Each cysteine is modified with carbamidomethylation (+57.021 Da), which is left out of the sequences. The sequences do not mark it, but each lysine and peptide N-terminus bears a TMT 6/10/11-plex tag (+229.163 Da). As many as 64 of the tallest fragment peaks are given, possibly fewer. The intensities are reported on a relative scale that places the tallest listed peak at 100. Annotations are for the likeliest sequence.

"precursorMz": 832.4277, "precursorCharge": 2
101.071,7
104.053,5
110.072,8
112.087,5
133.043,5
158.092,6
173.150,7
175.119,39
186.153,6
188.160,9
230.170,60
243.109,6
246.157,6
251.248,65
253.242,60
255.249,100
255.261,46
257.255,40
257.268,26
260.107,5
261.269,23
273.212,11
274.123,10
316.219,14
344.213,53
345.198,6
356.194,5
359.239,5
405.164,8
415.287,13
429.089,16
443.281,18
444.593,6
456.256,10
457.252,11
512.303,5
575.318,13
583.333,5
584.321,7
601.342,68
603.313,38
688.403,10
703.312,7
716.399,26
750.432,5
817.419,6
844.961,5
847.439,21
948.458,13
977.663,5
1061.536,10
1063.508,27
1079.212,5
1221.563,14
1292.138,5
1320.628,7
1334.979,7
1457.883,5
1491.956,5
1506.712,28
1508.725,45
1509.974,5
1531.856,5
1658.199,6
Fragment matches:
- y1+ +R, 175.119
- y2+ +A, 246.157
- y3+ +L, 359.239
- y5+ +QN, 601.342
- y7+ +TD, 817.419
- y8+ +M, 948.458
- y9+ +L, 1061.536
- y10+ +C, 1221.563
- y11+ +V, 1320.628
- b1+ +N, 344.213
- b2+ +V, 443.281
- b3+ +C, 603.313
- b4+ +L, 716.399
- b5+ +M, 847.439
- b7+ +TD, 1063.508
- y1-NH3+, 158.092
- y4-NH3+, 456.256
- y5-NH3+, 584.321
- a1+, 316.219
- a2+, 415.287
- a3+, 575.318
- a4+, 688.403
- int. QNL, 356.194
- int. CLM, 405.164
- Imm-Q, 101.071
- Imm-M, 104.053
- Imm-R-NH3, 112.087
- Imm-C(cam), 133.043
- intact tag, 230.170
First choice: NVCLMTDQNLAR
How sure: secure
Mods: only the fixed ones; Elemental formula: C65[13C]4H119N20[15N]O22S2; Theoretical neutral mass: 1662.8385 Da; Precursor mass error: +1.4 ppm; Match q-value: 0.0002; Organism: Cyprinodon variegatus

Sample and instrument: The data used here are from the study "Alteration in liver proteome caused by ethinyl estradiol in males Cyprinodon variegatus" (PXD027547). Material from Cyprinodon variegatus was analysed. Recorded for this sample: run type: fraction series; material: liver; sex: male; TMT mix: 5 ethinyl estradiol 100 ng/L pools and 5 solvent control (DMSO) pools; time: 7 days exposure. The proteins were cleaved with trypsin. The experiment used LTQ Orbitrap Elite as its mass spectrometer.